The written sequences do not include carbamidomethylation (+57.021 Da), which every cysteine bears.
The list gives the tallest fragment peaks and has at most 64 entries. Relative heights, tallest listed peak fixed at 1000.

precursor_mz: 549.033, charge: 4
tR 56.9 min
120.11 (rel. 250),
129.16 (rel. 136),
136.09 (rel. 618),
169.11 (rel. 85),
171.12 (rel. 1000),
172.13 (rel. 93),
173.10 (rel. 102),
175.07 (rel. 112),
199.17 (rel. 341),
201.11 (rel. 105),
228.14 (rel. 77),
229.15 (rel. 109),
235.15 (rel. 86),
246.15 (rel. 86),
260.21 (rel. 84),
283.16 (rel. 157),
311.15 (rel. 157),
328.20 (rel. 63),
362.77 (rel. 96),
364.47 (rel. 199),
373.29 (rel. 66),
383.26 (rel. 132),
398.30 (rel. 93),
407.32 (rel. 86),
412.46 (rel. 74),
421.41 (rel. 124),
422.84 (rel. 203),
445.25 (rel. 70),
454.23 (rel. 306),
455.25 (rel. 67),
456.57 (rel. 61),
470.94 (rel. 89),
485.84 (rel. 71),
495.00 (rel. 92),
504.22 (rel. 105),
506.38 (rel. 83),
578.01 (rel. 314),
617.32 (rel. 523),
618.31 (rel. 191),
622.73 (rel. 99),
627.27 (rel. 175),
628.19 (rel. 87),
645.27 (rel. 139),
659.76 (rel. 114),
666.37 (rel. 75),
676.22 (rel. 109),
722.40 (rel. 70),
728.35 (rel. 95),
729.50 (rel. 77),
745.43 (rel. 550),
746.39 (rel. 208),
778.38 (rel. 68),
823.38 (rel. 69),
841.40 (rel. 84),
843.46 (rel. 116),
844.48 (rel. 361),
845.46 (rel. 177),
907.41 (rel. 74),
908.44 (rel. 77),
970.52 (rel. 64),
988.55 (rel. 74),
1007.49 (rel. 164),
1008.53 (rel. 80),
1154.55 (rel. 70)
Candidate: VVEASKDNPVFYVQYAHAR (prob. 0.99)
Modifications: none; Calculated mass: 2192.1015 Da; Intensity explained: 66%; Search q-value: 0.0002; Measured neutral mass: 2192.103 Da
Annotation:
120.11 (rel. 250) (immonium F),
129.16 (rel. 136) (unassigned),
136.09 (rel. 618) (immonium Y),
169.11 (rel. 85) (unassigned),
171.12 (rel. 1000) (a2),
172.13 (rel. 93) (unassigned),
173.10 (rel. 102) (unassigned),
175.07 (rel. 112) (y1),
199.17 (rel. 341) (b2),
201.11 (rel. 105) (unassigned),
228.14 (rel. 77) (unassigned),
229.15 (rel. 109) (y2-NH3),
235.15 (rel. 86) (unassigned),
246.15 (rel. 86) (y2),
260.21 (rel. 84) (unassigned),
283.16 (rel. 157) (unassigned),
311.15 (rel. 157) (unassigned),
328.20 (rel. 63) (b3),
362.77 (rel. 96) (unassigned),
364.47 (rel. 199) (unassigned),
373.29 (rel. 66) (y6²⁺),
383.26 (rel. 132) (y3),
398.30 (rel. 93) (unassigned),
407.32 (rel. 86) (unassigned),
412.46 (rel. 74) (unassigned),
421.41 (rel. 124) (unassigned),
422.84 (rel. 203) (unassigned),
445.25 (rel. 70) (unassigned),
454.23 (rel. 306) (y4),
455.25 (rel. 67) (y4 13C),
456.57 (rel. 61) (unassigned),
470.94 (rel. 89) (b9²⁺),
485.84 (rel. 71) (unassigned),
495.00 (rel. 92) (unassigned),
504.22 (rel. 105) (y8²⁺),
506.38 (rel. 83) (unassigned),
578.01 (rel. 314) (y9²⁺),
617.32 (rel. 523) (y5),
618.31 (rel. 191) (y5 13C),
622.73 (rel. 99) (y16³⁺),
627.27 (rel. 175) (y10²⁺),
628.19 (rel. 87) (unassigned),
645.27 (rel. 139) (unassigned),
659.76 (rel. 114) (unassigned),
666.37 (rel. 75) (unassigned),
676.22 (rel. 109) (y11²⁺),
722.40 (rel. 70) (unassigned),
728.35 (rel. 95) (y6-NH3),
729.50 (rel. 77) (unassigned),
745.43 (rel. 550) (y6),
746.39 (rel. 208) (y6 13C),
778.38 (rel. 68) (unassigned),
823.38 (rel. 69) (unassigned),
841.40 (rel. 84) (unassigned),
843.46 (rel. 116) (b8),
844.48 (rel. 361) (y7),
845.46 (rel. 177) (y7 13C),
907.41 (rel. 74) (unassigned),
908.44 (rel. 77) (unassigned),
970.52 (rel. 64) (unassigned),
988.55 (rel. 74) (unassigned),
1007.49 (rel. 164) (y8),
1008.53 (rel. 80) (y8 13C),
1154.55 (rel. 70) (y9)

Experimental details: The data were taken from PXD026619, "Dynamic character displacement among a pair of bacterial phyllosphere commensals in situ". Species listed for the study: Rhizobium sp. Leaf68 and Sphingomonas sp. Leaf257. The proteins were cleaved with trypsin. Fragmentation: HCD; instrument: Orbitrap Fusion. Fragment tolerance: 0.5 m/z.